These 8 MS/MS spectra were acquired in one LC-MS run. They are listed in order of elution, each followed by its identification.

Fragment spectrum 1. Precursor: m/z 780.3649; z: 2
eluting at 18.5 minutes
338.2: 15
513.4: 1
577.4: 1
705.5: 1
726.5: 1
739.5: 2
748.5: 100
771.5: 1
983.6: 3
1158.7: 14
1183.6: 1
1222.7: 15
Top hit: [TMT6plex]-M[Oxidation]AEGGVTSEDYR
Match probability: 0.90
Runners-up: none found
Explained intensity: 23% | Organism: Homo sapiens
Peaks accounted for:
  338.2 y2 +YR
  983.6 y9
  1183.6 y11 +AE
  577.4 b3 +[TMT6plex]-M[Oxidation]AE
  1222.7 b10

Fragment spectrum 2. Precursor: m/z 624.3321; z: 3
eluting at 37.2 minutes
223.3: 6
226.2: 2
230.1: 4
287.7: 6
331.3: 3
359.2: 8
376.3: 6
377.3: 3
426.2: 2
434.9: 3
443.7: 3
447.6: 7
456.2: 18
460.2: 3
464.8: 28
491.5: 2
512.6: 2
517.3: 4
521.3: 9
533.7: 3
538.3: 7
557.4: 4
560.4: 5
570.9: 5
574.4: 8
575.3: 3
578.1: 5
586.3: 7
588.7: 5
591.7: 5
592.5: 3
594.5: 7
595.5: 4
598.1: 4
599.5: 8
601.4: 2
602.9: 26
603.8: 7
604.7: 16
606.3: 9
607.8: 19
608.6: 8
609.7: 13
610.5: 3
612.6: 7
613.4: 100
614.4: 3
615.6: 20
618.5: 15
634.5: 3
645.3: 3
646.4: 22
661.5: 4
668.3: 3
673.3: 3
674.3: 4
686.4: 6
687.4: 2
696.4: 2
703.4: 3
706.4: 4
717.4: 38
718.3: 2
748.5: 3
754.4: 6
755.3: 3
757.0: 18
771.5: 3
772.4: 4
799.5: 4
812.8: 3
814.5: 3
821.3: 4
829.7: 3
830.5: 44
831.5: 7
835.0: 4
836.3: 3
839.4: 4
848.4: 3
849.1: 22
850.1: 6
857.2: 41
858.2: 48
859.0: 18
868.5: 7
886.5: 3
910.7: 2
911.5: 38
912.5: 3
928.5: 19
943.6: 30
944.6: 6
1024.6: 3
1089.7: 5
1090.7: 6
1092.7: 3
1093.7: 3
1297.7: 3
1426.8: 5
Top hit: [TMT6plex]-ETGEALLPQEENRR
Match probability: 0.99
Runners-up: none found
Explained intensity: 48% | Organism: Homo sapiens
Peaks accounted for:
  574.4 y4
  703.4 y5 +E
  928.5 y7 +PQ
  464.8 y7^2+
  613.4 y10^2+ +ALL
  706.4 y12^2+ +GE
  757.0 y13^2+ +T
  359.2 b1 +[TMT6plex]-E
  460.2 b2 +T
  517.3 b3 +G
  646.4 b4 +E
  717.4 b5 +A
  830.5 b6 +L
  943.6 b7 +L
  1297.7 b10 +PQE
  1426.8 b11 +E
  849.1 b13^2+ +NR
  814.5 y6-17
  911.5 y7-17
  456.2 y7-17^2+ or y7-18^2+
  618.5 p-18^3+
  575.3 y4 M+1
  718.3 b5 M+1
  912.5 y7-17 M+1
  944.6 b7 M+1

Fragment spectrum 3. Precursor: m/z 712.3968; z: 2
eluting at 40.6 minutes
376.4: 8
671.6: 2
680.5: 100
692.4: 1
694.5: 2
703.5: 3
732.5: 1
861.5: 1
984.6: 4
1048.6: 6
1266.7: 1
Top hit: [TMT6plex]-SM[Oxidation]VEQLDK[TMT6plex]
Match probability: 0.90
Runners-up: none found
Explained intensity: 16% | Organism: Homo sapiens
Peaks accounted for:
  376.4 y1 +K[TMT6plex]
  732.5 y4 +QLD
  861.5 y5 +E
  692.4 b4
  1048.6 b7 +QLD
  703.5 p-18^2+

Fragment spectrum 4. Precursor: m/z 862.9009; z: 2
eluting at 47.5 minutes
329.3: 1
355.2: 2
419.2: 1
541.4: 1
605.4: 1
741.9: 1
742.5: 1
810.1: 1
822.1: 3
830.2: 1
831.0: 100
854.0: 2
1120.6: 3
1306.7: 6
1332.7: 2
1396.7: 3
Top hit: [TMT6plex]-VWC[Carbamidomethyl]TTNEGEPM[Oxidation]R
Match probability: 0.90
Runners-up: none found
Explained intensity: 12% | Organism: Homo sapiens
Peaks accounted for:
  419.2 y3 +PM[Oxidation]R
  605.4 y5 +GE
  1396.7 y11
  329.3 b1 +[TMT6plex]-V
  1120.6 b7
  1306.7 b9 +GE

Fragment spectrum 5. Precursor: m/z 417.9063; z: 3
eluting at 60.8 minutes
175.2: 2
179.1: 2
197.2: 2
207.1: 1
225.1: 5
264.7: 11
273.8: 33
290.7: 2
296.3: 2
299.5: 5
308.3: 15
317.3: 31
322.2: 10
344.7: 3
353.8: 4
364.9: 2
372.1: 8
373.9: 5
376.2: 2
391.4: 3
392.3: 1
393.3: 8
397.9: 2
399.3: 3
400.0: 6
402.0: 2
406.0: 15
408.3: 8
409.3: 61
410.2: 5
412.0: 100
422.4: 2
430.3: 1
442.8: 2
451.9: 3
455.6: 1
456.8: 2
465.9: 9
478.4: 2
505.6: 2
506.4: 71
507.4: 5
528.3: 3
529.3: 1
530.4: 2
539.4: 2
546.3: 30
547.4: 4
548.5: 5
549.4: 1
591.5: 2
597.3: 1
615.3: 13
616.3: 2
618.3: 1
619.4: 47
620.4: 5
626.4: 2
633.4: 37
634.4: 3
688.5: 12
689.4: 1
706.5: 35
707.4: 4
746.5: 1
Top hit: [TMT6plex]-YLISHSFR
Match probability: 0.99
Runners-up: none found
Explained intensity: 85% | Organism: Homo sapiens
Peaks accounted for:
  175.2 y1 +R
  322.2 y2 +F
  409.3 y3 +S
  546.3 y4 +H
  273.8 y4^2+
  633.4 y5 +S
  317.3 y5^2+
  746.5 y6 +I
  373.9 y6^2+
  393.3 b1 +[TMT6plex]-Y
  506.4 b2 +L
  619.4 b3 +I
  706.5 b4 +S
  353.8 b4^2+
  465.9 b6^2+ +HS
  539.4 b7^2+ +F
  528.3 y4-18
  264.7 y4-18^2+
  615.3 y5-18
  308.3 y5-18^2+
  688.5 b4-18
  344.7 b4-18^2+
  412.0 p-18^3+
  410.2 y3 M+1
  507.4 b2 M+1
  529.3 y4-18 M+1
  547.4 y4 M+1
  620.4 b3 M+1
  634.4 y5 M+1
  689.4 b4-18 M+1
  707.4 b4 M+1

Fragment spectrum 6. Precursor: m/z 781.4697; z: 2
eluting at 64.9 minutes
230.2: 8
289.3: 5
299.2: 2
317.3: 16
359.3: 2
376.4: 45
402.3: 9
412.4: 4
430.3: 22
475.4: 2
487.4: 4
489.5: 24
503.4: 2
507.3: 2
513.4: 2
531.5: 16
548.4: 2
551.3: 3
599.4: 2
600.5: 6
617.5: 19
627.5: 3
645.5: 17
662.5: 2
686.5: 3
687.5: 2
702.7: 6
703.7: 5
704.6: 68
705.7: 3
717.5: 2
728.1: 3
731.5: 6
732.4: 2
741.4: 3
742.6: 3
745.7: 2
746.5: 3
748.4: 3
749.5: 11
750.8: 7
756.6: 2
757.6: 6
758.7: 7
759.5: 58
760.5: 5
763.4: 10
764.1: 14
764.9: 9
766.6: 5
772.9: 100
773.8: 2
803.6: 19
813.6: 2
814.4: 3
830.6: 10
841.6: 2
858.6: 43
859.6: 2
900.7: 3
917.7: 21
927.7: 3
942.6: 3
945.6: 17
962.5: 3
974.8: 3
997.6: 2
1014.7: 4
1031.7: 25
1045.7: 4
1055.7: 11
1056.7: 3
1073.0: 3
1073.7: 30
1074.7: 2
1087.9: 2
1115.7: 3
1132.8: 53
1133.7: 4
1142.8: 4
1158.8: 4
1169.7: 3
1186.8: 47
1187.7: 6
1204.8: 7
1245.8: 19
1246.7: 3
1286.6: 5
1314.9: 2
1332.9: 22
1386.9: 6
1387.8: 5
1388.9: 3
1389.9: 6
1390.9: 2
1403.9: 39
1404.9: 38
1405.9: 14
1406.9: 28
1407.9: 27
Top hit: [TMT6plex]-SITNNVSQIK[TMT6plex]
Match probability: 0.99
Runners-up: none found
Explained intensity: 68% | Organism: Homo sapiens
Peaks accounted for:
  376.4 y1 +K[TMT6plex]
  489.5 y2 +I
  617.5 y3 +Q
  704.6 y4 +S
  803.6 y5 +V
  917.7 y6 +N
  1031.7 y7 +N
  1132.8 y8 +T
  1245.8 y9 +I
  317.3 b1 +[TMT6plex]-S
  430.3 b2 +I
  531.5 b3 +T
  645.5 b4 +N
  759.5 b5 +N
  858.6 b6 +V
  945.6 b7 +S
  1073.7 b8 +Q
  1186.8 b9 +I
  599.4 y3-18
  600.5 y3-17
  686.5 y4-18
  900.7 y6-17
  1014.7 y7-17
  1115.7 y8-17
  412.4 b2-18
  513.4 b3-18
  627.5 b4-18
  741.4 b5-18
  841.6 b6-17
  1055.7 b8-18
  1169.7 b9-17
  289.3 a1
  503.4 a3
  731.5 a5
  830.6 a6
  1045.7 a8
  1158.8 a9
  402.3 a2 or y5^2+
  772.9 p-18^2+
  705.7 y4 M+1
  760.5 b5 M+1
  859.6 b6 M+1
  1074.7 b8 M+1
  1133.7 y8 M+1
  1187.7 b9 M+1
  1246.7 y9 M+1

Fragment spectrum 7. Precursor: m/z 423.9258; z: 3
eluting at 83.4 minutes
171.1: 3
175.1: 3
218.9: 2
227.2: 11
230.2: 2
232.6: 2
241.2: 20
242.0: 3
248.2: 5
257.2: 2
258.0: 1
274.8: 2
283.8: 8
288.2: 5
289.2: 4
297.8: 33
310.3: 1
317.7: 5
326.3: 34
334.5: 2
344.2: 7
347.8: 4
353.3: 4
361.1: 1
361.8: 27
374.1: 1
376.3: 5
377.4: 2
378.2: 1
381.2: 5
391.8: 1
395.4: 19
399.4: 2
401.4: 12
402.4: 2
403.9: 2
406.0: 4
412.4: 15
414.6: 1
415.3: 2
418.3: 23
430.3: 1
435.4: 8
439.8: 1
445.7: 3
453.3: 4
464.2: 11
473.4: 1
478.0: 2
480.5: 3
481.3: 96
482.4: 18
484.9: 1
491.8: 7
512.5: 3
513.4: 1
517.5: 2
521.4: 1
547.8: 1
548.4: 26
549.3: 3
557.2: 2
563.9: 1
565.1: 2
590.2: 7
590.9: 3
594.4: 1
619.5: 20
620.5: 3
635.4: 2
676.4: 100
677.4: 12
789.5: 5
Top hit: [TMT6plex]-NHLGAFLIR
Match probability: 0.99
Runners-up: none found
Explained intensity: 78%
Peaks accounted for:
  175.1 y1 +R
  288.2 y2 +I
  401.4 y3 +L
  548.4 y4 +F
  274.8 y4^2+
  619.5 y5 +A
  676.4 y6 +G
  789.5 y7 +L
  395.4 y7^2+
  344.2 b1 +[TMT6plex]-N
  481.3 b2 +H
  241.2 b2^2+
  297.8 b3^2+ +L
  326.3 b4^2+ +G
  361.8 b5^2+ +A
  435.4 b6^2+ +F
  491.8 b7^2+ +L
  453.3 a2
  464.2 b2-17 or y8^2+
  418.3 p-18^3+
  402.4 y3 M+1
  482.4 b2 M+1
  549.3 y4 M+1
  620.5 y5 M+1
  677.4 y6 M+1

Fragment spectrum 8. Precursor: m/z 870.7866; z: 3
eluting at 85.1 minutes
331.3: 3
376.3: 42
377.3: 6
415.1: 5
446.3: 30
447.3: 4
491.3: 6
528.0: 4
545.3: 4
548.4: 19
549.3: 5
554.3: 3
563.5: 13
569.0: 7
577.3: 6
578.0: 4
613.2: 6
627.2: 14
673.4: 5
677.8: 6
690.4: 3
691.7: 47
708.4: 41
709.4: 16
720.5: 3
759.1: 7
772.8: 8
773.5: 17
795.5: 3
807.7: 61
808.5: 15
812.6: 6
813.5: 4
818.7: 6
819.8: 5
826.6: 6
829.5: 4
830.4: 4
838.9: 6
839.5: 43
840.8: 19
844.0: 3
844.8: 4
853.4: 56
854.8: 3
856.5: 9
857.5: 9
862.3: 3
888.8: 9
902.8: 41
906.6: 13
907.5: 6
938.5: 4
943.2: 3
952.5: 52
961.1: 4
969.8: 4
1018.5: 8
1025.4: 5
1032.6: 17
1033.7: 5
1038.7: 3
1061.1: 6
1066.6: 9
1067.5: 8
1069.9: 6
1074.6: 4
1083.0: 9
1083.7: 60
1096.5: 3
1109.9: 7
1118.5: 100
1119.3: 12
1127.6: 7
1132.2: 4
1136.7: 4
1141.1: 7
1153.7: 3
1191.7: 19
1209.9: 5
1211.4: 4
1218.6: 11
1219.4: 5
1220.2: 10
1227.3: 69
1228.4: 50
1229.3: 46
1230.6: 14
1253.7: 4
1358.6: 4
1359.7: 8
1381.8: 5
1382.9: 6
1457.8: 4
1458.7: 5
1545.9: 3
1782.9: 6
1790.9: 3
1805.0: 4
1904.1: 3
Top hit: [TMT6plex]-TDVQRPQVVEYC[Carbamidomethyl]VVC[Carbamidomethyl]GDK[TMT6plex]
Match probability: 0.99
Runners-up: none found
Explained intensity: 50% | Organism: Homo sapiens
Peaks accounted for:
  376.3 y1 +K[TMT6plex]
  491.3 y2 +D
  548.4 y3 +G
  708.4 y4 +C[Carbamidomethyl]
  807.7 y5 +V
  906.6 y6 +V
  1066.6 y7 +C[Carbamidomethyl]
  1358.6 y9 +EY
  1457.8 y10 +V
  969.8 y14^2+
  1083.0 y16^2+ +VQ
  331.3 b1 +[TMT6plex]-T
  446.3 b2 +D
  545.3 b3 +V
  673.4 b4 +Q
  829.5 b5 +R
  528.0 b7^2+ +PQ
  1153.7 b8 +V
  627.2 b9^2+ +V
  1381.8 b10 +E
  691.7 b10^2+
  853.4 b12^2+ +YC[Carbamidomethyl]
  902.8 b13^2+ +V
  952.5 b14^2+ +V
  1118.5 b17^2+ +C[Carbamidomethyl]GD
  690.4 y4-18
  812.6 b5-17
  1136.7 b8-17
  844.0 b12-18^2+
  377.3 y1 M+1
  447.3 b2 M+1
  549.3 y3 M+1
  709.4 y4 M+1
  808.5 y5 M+1
  813.5 b5-17 M+1
  907.5 y6 M+1
  1382.9 b10 M+1

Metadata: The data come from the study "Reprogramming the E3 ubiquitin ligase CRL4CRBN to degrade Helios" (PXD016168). Source organism: Homo sapiens. Conditions of this sample: run type: fraction series; strain: Jurkat; material: cells; health: T-cell acute lymphoblastic leukemia cell line; time: 4 hours; tmt channels: vehicle (DMSO) x3, ALV1 1 µM, ALV2 1 µM; fraction: 14. Digestion: trypsin. The fragmentation method was CID, and the measurements were made on Orbitrap Fusion Lumos. Fragment m/z values are accurate only to about 0.5.